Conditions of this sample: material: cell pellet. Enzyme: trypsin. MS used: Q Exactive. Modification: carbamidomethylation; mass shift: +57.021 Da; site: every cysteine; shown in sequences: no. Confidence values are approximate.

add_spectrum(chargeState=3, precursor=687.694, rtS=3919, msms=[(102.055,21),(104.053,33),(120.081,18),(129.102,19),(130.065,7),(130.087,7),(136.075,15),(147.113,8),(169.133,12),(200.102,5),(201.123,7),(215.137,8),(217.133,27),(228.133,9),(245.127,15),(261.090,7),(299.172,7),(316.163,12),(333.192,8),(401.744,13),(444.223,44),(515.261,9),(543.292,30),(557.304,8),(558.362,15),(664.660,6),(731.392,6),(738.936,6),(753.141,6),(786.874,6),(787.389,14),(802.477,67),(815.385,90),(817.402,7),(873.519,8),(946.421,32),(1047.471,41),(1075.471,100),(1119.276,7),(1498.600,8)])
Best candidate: SRAELEEMEIAPFAQVIK (confidence 0.99)
Chemical formula: C91H149N23O29S
Monoisotopic mass: 2060.0612 Da
Bonds covered: 9 of 17
Protein match: Glycoside hydrolase family 3 N-terminal domain-containing protein (HMPREF9195_02021, A0AA87NL36)
Protein positions: 197-214
Neutral mass: 2060.060 Da
Assigned peaks:
102.06 imm E
104.05 imm M
120.08 imm F
129.10 y1-H2O+
130.09 y1-NH3+
147.11 y1+
200.10 internal AQ
217.13 internal PF-CO
228.13 internal QV
245.13 internal PF
261.09 internal EM
299.17 internal AQV
316.16 internal APF
401.74 y7++
444.22 b4+
543.29 internal PFAQV
557.30 b5+
558.36 y5+
787.39 a7+
802.48 y7+
815.39 b7+
873.52 y8+
946.42 b8+
1047.47 a9+
1075.47 b9+